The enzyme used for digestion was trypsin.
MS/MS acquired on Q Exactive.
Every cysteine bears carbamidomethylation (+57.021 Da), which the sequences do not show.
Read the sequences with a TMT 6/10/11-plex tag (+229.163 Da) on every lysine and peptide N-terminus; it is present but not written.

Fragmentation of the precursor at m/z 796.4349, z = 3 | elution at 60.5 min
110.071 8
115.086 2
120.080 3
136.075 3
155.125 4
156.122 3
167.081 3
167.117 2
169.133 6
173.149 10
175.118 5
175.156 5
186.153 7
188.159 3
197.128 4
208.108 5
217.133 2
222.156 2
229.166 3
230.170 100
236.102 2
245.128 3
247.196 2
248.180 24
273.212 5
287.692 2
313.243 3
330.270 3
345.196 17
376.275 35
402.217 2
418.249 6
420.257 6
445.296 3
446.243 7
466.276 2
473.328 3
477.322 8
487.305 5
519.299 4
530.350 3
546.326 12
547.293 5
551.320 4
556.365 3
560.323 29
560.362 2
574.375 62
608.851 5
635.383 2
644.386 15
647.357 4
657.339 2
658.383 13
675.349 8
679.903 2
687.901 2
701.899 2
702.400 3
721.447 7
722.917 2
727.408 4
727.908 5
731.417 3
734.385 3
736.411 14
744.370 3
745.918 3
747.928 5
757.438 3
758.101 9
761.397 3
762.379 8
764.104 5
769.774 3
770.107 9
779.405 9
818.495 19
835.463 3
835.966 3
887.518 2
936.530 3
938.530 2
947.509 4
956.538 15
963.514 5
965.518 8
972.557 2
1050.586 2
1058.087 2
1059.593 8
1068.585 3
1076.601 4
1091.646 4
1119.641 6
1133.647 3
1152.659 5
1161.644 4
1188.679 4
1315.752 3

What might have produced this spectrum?
  DTTQSKPVSS[Phospho]PFPTK	high, 95%

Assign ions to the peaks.
120.08 is immonium F, 230.17 is tag ion, 287.69 is y(3)^2, 345.20 is b(1), 376.28 is y(1), 418.25 is a(2), 446.24 is b(2), 477.32 is y(2), 519.30 is a(3), 547.29 is b(3), 551.32 is b(6)-18^2, 556.37 is y(3)-18, 560.32 is b(6)^2, 574.38 is y(3), 608.85 is b(7)^2, 647.36 is a(4), 657.34 is b(4)-18, 658.38 is b(8)^2, 675.35 is b(4), 701.90 is b(9)^2, 702.40 is b(9)^2 isotope, 721.45 is y(4), 734.39 is a(5), 736.41 is b(10)-98^2, 744.37 is b(5)-18, 762.38 is b(5), 818.50 is y(5), 887.52 is y(6)-98, 1091.65 is a(6), 1119.64 is b(6), 1315.75 is b(8)

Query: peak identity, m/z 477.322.
The peak at m/z 477.322 is y(2): the last 2 residues (TK), charge 1+.

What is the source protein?
Nuclear pore complex protein Nup50 (NUP50, Q9UKX7), residues 306 to 320.

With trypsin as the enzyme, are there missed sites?
Missed cleavages: none.